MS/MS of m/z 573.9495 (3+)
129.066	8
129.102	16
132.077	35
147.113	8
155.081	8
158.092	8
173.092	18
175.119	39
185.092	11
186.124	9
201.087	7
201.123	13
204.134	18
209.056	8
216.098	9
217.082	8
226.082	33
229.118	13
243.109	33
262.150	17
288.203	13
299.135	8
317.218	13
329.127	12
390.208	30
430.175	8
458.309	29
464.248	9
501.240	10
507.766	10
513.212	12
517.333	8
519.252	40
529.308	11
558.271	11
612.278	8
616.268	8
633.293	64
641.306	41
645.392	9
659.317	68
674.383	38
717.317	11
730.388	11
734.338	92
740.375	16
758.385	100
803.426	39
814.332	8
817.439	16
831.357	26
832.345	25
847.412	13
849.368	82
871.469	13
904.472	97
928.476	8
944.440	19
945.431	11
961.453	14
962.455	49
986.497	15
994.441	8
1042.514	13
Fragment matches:
* 155.08 = AT-H2O internal
* 158.09 = y1-NH3
* 173.09 = AT internal
* 175.12 = y1
* 201.12 = TV internal
* 216.10 = TN internal
* 217.08 = DT internal
* 229.12 = LD internal
* 262.15 = y2
* 329.13 = PC(+57.02)A internal
* 390.21 = y3
* 430.18 = PC(+57.02)AT internal
* 501.24 = y4-H2O
* 519.25 = y4
* 558.27 = b5
* 616.27 = y5-NH3
* 633.29 = y5
* 641.31 = b6-H2O
* 659.32 = b6
* 717.32 = y6-NH3
* 730.39 = a7
* 734.34 = y6
* 740.38 = b7-H2O
* 758.39 = b7
* 831.36 = y7-H2O
* 832.35 = y7-NH3
* 849.37 = y7
* 871.47 = b8
* 944.44 = y8-H2O
* 945.43 = y8-NH3
* 962.46 = y8
* 986.50 = b9
First choice: KPC(+57.02)ATTVLDTNEQSR
Probability correct: 99%
Modifications: carbamidomethylation on C3
Chemical formula: C69H118N22O27S
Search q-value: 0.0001
Protein's organism: Sparus aurata
Measured neutral mass: 1718.827 Da
Order not shown by the fragments: K1-T5

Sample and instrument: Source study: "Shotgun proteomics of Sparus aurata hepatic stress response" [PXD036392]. Derived from Sparus aurata. Experimental condition: material: liver; trial: net handling; time: 45 days. Proteins were subjected to digestion with trypsin. The spectra were recorded on Q Exactive.